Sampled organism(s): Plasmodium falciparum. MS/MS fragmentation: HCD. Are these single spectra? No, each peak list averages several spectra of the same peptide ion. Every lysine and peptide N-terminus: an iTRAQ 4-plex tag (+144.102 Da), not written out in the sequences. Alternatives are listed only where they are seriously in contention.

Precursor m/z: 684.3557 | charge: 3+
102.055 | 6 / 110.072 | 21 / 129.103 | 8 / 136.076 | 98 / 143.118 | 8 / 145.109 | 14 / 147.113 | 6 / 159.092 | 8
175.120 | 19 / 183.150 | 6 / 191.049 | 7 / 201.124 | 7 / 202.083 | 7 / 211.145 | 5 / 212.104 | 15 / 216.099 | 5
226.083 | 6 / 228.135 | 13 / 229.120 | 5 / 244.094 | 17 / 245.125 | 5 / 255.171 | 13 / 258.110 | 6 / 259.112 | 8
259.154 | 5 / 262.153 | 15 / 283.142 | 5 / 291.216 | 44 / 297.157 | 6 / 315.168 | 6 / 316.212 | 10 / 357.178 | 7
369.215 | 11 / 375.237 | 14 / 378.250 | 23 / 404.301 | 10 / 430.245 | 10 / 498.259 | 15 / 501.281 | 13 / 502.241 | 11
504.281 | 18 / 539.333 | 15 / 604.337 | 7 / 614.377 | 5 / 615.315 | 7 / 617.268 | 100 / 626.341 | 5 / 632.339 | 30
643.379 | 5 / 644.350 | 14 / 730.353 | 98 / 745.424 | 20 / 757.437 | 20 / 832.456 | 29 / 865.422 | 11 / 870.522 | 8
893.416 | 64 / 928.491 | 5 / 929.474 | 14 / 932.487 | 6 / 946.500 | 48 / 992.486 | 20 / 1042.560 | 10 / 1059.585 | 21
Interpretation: NNEDIYVLNSLQEISR (very strong, 99%)
Elemental formula: C85[13C]3H143N24[15N]O31
Calculated mass: 2050.0453 Da
Matched intensity: 69%
Backbone bonds with an ion: 14 of 15
Marked peaks: 175.12 [y1+], 262.15 [y2+], 375.24 [y3+], 504.28 [y4+], 632.34 [y5+], 745.42 [y6+], 832.46 [y7+], 946.50 [y8+], 1059.59 [y9+], 259.15 [b1+], 502.24 [b3+], 617.27 [b4+], 730.35 [b5+], 893.42 [b6+], 992.49 [b7+], 245.13 [y2-NH3+], 615.32 [y5-NH3+], 928.49 [y8-H2O+], 929.47 [y8-NH3+], 1042.56 [y9-NH3+], 865.42 [a6+], 201.12 [int. SL], 202.08 [int. NS], 216.10 [int. NE-CO], 226.08 [int. NE-H2O], 228.14 [int. LN], 229.12 [int. DI], 244.09 [int. NE], 258.11 [int. QE], 297.16 [int. LNS-H2O], 315.17 [int. LNS], 102.06 [immonium E], 136.08 [immonium Y], 145.11 [tag ion]